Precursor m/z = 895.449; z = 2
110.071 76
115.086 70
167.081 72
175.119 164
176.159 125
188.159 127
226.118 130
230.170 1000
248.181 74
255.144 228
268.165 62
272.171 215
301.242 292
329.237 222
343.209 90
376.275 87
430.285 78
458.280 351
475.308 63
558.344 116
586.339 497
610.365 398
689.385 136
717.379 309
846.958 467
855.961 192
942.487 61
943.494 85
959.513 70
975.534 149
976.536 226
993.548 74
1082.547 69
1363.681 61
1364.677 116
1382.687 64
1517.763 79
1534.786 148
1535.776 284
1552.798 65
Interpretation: (+229.16)-VEQMPQAS(+79.97)PGLAPR (confidence 0.99)
Theoretical neutral mass: 1788.8797 Da; Bond coverage: 9 of 13; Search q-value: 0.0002; Protein match: MICAL-like protein 1 (MICALL1, Q8N3F8); Residues: 571-584; Species: Homo sapiens; Neutral mass: 1788.883 Da; Order not fixed by the main ion series: P5-Q6, A7-S8, P9-L11
What each peak is: [(175.119, "y1"), (226.118, "internal PQ"), (230.170, "whole tag"), (255.144, "y2-NH3"), (268.165, "internal PGL"), (272.171, "y2"), (301.242, "a1"), (329.237, "b1"), (343.209, "y3"), (430.285, "a2"), (458.280, "b2"), (558.344, "a3"), (586.339, "b3"), (610.365, "y6"), (689.385, "a4"), (717.379, "b4"), (942.487, "b6"), (975.534, "y10-H3PO4"), (1082.547, "b8-H3PO4"), (1363.681, "y13-H3PO4")]

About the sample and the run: The sample material stems from Homo sapiens. Tryptic phosphopeptides enriched by Fe(III)-IMAC, TMT 10-plex labeled, mixed, high pH C18 fractionated; nano LC-MS/MS on Q Exactive, MS2-based TMT quantitation. Recorded for this sample: material: biliary tract cancer cells; strain: KKU-100; time: 30 min; extract: Fe(III)-IMAC phosphopeptide enrichment. Digestion protease: trypsin. Data were collected on Q Exactive.